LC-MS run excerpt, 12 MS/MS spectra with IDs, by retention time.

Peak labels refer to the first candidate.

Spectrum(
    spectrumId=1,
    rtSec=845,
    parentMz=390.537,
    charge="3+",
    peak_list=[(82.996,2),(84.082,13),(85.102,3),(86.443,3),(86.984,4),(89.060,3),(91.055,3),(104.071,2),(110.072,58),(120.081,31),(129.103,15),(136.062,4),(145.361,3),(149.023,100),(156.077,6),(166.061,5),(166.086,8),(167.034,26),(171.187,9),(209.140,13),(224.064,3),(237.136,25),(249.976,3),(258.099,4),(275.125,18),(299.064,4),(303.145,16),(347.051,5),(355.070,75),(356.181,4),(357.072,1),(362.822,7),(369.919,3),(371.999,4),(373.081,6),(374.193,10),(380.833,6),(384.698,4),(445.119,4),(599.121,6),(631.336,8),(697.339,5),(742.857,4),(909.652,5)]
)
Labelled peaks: y1 +F = 166.086, y2 +H = 303.145, y5 +KEH = 697.339, b2 +VH = 237.136, b3 +H = 374.193, b3-H2O = 356.181, a2 = 209.140, immonium K-NH3 = 84.082, immonium H = 110.072, immonium F = 120.081
Top candidate: VHHVKEHHF
Est. probability: 98%

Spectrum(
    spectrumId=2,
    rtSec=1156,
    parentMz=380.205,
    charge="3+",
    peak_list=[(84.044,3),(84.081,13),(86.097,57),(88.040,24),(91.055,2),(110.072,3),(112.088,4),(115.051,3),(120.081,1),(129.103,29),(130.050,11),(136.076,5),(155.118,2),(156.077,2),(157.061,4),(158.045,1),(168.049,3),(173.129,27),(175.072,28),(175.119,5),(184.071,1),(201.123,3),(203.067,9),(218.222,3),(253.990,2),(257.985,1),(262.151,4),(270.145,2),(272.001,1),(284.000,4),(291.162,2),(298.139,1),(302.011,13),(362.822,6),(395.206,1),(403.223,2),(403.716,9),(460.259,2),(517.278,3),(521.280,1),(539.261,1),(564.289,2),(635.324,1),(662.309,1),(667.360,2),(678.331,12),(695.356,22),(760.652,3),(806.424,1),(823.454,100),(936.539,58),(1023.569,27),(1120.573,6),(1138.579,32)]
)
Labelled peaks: y1 +R = 175.119, y2 +S = 262.151, y4++ +YR = 291.162, y5 +N = 695.356, y6 +K = 823.454, y7 +I = 936.539, y8 +S = 1023.569, b2 +DS = 203.067, y4-NH3 = 564.289, y5-NH3 = 678.331, y6-NH3 = 806.424, y6-H2O++ = 403.223, y6-NH3++ = 403.716, y7-NH3++ = 460.259, b3-H2O = 298.139, a1 = 88.040, a2 = 175.072, internal SI-CO = 173.129, internal SI = 201.123, immonium K-NH3 = 84.081, immonium L/I = 86.097, immonium R-NH3 = 112.088, immonium Y = 136.076
Top candidate: DSIKNYRSR
Est. probability: 99%

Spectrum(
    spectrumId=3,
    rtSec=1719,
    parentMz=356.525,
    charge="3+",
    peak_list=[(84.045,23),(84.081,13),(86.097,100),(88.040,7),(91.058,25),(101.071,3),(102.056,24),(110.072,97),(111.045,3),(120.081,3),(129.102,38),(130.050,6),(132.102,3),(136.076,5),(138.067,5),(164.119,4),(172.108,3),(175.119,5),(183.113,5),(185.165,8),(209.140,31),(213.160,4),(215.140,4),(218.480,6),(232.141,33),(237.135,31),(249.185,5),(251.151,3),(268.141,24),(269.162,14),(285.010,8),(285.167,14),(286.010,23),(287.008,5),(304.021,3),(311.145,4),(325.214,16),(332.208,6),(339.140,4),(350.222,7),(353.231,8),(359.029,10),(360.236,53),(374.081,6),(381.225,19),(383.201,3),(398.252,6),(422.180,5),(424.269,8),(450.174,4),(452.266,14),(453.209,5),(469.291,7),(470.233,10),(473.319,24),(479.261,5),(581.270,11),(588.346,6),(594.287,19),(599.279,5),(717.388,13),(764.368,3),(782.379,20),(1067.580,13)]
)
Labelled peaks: y1 +I = 132.102, y2 +H = 269.162, y3 +N = 383.201, y4 +S = 470.233, y5 +E = 599.279, b2 +QR = 285.167, b3 +I = 398.252, b4 +A = 469.291, y2-H2O = 251.151, y4-NH3 = 453.209, y5-H2O = 581.270, b2-NH3 = 268.141, b3-NH3 = 381.225, b4-NH3 = 452.266, b7-NH3 = 782.379, a1 = 101.071, internal SNH = 339.140, immonium E-H2O = 84.045, immonium L/I = 86.097, immonium E = 102.056, immonium H = 110.072
Top candidate: QRIAESNHI
Est. probability: 99%
Looks chimeric with: HVIEDIKGR, charge 3, m/z 356.21; its peaks: y1 = 175.119, y2 = 232.141, b2 = 237.135, b3 = 350.222, y3 = 360.236, y4 = 473.319, b4 = 479.261, y5 = 588.346, b5 = 594.287, y6 = 717.388

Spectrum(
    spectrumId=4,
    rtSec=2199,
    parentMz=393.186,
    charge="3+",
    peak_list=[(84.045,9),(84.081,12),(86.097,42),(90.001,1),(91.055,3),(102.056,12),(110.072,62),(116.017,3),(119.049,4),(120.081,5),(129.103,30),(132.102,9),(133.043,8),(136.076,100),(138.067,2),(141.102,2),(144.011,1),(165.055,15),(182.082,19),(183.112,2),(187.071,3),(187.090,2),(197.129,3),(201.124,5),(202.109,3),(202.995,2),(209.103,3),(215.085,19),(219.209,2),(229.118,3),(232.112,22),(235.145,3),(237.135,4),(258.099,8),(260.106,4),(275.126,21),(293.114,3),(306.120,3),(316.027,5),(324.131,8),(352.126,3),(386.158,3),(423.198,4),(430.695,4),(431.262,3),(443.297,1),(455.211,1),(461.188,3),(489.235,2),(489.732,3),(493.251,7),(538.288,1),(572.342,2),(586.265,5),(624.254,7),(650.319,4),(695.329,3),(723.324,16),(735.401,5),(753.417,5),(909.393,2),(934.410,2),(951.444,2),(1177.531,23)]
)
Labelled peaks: y1 +L = 132.102, b2 +HH = 275.126, b2++ = 138.067, b4 +EG = 461.188, b5 +Y = 624.254, b6 +V = 723.324, b7++ +H = 430.695, y2-H2O = 229.118, b3-H2O = 386.158, a6 = 695.329, internal EG = 187.071, internal HA = 209.103, internal VH = 237.135, internal HEG-H2O = 306.120, internal HEG = 324.131, internal VHAD = 423.198, immonium E-H2O = 84.045, immonium L/I = 86.097, immonium E = 102.056, immonium H = 110.072, immonium Y = 136.076
Top candidate: HHEGYVHADL
Est. probability: 99%

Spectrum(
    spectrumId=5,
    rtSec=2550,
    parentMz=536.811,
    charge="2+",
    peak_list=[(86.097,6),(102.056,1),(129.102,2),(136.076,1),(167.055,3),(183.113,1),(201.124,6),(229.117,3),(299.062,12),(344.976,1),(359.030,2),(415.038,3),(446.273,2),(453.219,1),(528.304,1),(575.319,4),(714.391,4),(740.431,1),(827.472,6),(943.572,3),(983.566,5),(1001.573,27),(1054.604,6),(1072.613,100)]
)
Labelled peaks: y4 = 446.273, y5 +E = 575.319, y8 +VIR = 943.572, b2 +EV = 229.117, b6 = 740.431, b7 +S = 827.472, b8 +R = 983.566, y6-NH3 = 714.391, a1 = 102.056, a2 = 201.124, parent-NH3++ = 528.304, parent = 1072.613, immonium L/I = 86.097
Top candidate: EVIRELSRA
Est. probability: 99%

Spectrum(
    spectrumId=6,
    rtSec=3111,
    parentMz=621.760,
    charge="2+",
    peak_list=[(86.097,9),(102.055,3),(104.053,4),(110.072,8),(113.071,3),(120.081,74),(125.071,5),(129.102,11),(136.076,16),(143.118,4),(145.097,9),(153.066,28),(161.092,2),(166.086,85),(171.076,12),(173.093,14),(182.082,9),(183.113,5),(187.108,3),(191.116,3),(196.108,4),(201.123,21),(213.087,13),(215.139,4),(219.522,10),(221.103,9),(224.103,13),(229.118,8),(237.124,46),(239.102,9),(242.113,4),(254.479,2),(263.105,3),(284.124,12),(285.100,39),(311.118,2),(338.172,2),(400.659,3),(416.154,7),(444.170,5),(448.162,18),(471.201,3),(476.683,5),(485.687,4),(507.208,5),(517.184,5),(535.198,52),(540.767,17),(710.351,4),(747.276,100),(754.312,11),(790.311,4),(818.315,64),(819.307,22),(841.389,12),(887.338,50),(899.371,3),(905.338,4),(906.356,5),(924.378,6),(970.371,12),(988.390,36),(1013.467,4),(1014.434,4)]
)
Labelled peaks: y1 +F = 166.086, y2 +A = 237.124, y3 +T = 338.172, b2 +M(+15.99)H = 285.100, b3 +Y = 448.162, b4 +S = 535.198, b6 +PD = 747.276, b7 +A = 818.315, b8 +S = 905.338, b2-CH4SO = 221.103, b4-CH4SO = 471.201, b4-H2O = 517.184, b7-CH4SO = 754.312, b7-H2O++ = 400.659, b8-H2O = 887.338, b8-H2O++ = 444.170, b9-H2O = 988.390, internal TA-CO = 145.097, internal TA = 173.093, internal PD = 213.087, internal PDA = 284.124, immonium M = 104.053, immonium H = 110.072, immonium F = 120.081, immonium Y = 136.076
Top candidate: M(+15.99)HYSPDASTAF
Est. probability: 99%

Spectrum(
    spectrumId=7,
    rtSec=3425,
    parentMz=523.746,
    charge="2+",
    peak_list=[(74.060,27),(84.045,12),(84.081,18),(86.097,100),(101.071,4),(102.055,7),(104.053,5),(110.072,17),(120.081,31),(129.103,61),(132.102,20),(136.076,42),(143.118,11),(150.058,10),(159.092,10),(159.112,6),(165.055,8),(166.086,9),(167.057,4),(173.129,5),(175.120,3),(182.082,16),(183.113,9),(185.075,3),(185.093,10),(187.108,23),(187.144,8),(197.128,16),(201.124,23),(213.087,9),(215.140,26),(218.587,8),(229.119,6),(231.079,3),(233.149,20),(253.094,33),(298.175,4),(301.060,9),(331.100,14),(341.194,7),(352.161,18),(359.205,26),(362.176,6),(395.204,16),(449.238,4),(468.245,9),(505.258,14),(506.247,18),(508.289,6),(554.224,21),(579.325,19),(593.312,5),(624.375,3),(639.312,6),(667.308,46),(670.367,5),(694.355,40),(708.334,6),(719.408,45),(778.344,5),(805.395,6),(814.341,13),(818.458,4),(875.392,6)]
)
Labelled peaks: y1 +I = 132.102, y2 +T = 233.149, b2 +DH = 253.094, b3 +V = 352.161, b5 +SD = 554.224, b6 +L = 667.308, b7 +M(+15.99) = 814.341, y2-H2O = 215.140, y3-H2O = 362.176, a6 = 639.312, immonium T = 74.060, immonium L/I = 86.097, immonium M = 104.053, immonium H = 110.072
Top candidate: DHVSDLM(+15.99)TI
Est. probability: 99%

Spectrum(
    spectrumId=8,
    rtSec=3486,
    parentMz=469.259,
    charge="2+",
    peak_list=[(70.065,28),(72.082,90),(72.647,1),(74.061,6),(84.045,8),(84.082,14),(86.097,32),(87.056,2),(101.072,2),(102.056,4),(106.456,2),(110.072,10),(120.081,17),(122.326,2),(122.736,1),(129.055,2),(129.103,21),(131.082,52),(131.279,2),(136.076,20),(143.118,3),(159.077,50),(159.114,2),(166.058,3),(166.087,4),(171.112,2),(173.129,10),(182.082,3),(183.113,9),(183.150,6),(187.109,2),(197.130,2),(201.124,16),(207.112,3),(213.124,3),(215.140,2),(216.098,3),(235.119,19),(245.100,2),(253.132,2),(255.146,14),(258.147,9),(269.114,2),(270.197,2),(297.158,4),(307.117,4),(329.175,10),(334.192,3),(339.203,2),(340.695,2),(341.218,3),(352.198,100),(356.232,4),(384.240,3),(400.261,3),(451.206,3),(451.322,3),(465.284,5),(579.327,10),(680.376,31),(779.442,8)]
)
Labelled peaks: y2 +HV = 255.146, y3 +P = 352.198, y4 +I = 465.284, y5 +N = 579.327, y6 +T = 680.376, y6++ = 340.695, y7 +V = 779.442, b2 +SA = 159.077, b3 +V = 258.147, a2 = 131.082, internal AV-CO = 143.118, internal AV = 171.112, internal VT-CO = 173.129, internal VT-H2O = 183.113, internal VT = 201.124, internal TN = 216.098, internal PH = 235.119, immonium P = 70.065, immonium V = 72.082, immonium T = 74.061, immonium L/I = 86.097, immonium N = 87.056, immonium H = 110.072
Top candidate: SAVTNIPHV
Est. probability: 99%

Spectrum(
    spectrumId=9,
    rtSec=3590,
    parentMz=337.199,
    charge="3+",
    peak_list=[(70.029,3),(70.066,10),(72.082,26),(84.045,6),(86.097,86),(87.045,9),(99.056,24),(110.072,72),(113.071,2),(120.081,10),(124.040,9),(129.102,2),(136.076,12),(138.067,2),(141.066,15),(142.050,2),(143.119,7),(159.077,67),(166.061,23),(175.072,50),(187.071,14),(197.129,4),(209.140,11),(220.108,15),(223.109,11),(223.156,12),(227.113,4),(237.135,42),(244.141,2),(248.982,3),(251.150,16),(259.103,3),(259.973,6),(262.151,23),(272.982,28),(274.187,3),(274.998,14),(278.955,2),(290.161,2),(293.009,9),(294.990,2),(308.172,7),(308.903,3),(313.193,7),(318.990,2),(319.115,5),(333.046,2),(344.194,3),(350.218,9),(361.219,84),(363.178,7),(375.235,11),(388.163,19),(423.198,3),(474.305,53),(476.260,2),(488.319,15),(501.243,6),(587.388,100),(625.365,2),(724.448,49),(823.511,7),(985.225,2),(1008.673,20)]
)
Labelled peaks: y2 +RV = 274.187, y3 +S = 361.219, y4 +I = 474.305, y5 +L = 587.388, y6 +H = 724.448, y7 +V = 823.511, b2 +DA = 187.071, b4 +VH = 423.198, y3-NH3 = 344.194, a2 = 159.077, internal VH-CO = 209.140, internal HL-CO = 223.156, internal VH = 237.135, internal SR = 244.141, internal HL = 251.150, internal AVH = 308.172, internal VHL = 350.218, immonium V = 72.082, immonium L/I = 86.097, immonium H = 110.072
Top candidate: DAVHLISRV
Est. probability: 99%

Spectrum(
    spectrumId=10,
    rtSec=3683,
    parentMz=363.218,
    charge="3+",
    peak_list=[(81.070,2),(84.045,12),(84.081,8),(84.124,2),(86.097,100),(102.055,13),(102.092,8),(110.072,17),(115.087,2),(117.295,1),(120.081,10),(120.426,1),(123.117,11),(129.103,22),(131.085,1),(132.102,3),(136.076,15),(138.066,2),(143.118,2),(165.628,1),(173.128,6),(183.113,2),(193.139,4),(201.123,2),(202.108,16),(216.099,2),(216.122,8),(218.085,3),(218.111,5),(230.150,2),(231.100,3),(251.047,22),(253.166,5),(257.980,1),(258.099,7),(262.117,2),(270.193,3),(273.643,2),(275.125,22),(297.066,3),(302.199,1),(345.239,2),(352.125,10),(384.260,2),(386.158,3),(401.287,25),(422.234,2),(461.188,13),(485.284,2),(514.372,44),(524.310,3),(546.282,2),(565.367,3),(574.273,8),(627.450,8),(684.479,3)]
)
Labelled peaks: y1 +I = 132.102, y3 +RL = 401.287, y4 +I = 514.372, y5 +L = 627.450, y6 +G = 684.479, b2 +HH = 275.125, b2++ = 138.066, b4 +EG = 461.188, b4++ = 231.100, b5 +L = 574.273, b7++ +IR = 422.234, y3-NH3 = 384.260, b3-H2O = 386.158, a5 = 546.282, internal IR = 270.193, immonium E-H2O = 84.045, immonium L/I = 86.097, immonium E = 102.055, immonium H = 110.072
Top candidate: HHEGLIRLI
Est. probability: 99%

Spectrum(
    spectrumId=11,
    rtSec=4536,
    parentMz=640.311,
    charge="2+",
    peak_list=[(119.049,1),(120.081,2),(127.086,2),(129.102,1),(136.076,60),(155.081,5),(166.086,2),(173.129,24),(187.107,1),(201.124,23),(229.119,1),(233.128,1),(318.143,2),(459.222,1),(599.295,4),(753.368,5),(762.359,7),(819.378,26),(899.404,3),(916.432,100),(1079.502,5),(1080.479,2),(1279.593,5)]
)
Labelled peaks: y4 = 599.295, y5 +Y = 762.359, y6 +G = 819.378, y7 +P = 916.432, y8 +Y = 1079.502, b2 +SL = 201.124, y7-NH3 = 899.404, a2 = 173.129, internal PG-CO = 127.086, internal PG = 155.081, internal YPG = 318.143, immonium F = 120.081, immonium Y = 136.076
Top candidate: SLYPGYNFRY
Est. probability: 99%

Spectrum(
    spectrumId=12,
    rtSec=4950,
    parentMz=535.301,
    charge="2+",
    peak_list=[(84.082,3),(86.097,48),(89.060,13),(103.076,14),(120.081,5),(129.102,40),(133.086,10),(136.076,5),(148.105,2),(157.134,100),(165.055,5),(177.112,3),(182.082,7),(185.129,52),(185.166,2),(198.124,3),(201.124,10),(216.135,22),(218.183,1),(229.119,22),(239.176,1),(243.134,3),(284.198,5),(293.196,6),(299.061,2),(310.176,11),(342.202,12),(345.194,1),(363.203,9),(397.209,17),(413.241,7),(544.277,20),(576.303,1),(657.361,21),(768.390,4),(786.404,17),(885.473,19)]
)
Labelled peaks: y1 +Y = 182.082, y2 +K = 310.176, y3 +S = 397.209, y4 +F = 544.277, y5 +I = 657.361, y6 +E = 786.404, y7 +V = 885.473, b2 +AI = 185.129, b3 +V = 284.198, b4 +E = 413.241, y6-H2O = 768.390, a2 = 157.134, internal SK-H2O = 198.124, internal VE-CO = 201.124, internal SK = 216.135, internal VE = 229.119, internal EI = 243.134, internal IVE = 342.202, internal FSK-H2O = 345.194, internal FSK = 363.203, immonium K-NH3 = 84.082, immonium L/I = 86.097, immonium F = 120.081, immonium Y = 136.076
Top candidate: AIVEIFSKY
Est. probability: 99%

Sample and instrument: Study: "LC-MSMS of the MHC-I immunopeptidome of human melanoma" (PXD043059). Biological source: Homo sapiens. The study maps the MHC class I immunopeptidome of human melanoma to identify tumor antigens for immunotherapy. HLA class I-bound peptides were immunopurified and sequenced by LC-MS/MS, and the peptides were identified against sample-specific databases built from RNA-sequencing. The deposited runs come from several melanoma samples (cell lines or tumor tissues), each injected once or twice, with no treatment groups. Prep note: protease digestion skipped. Measurements were performed with orbitrap as the instrument.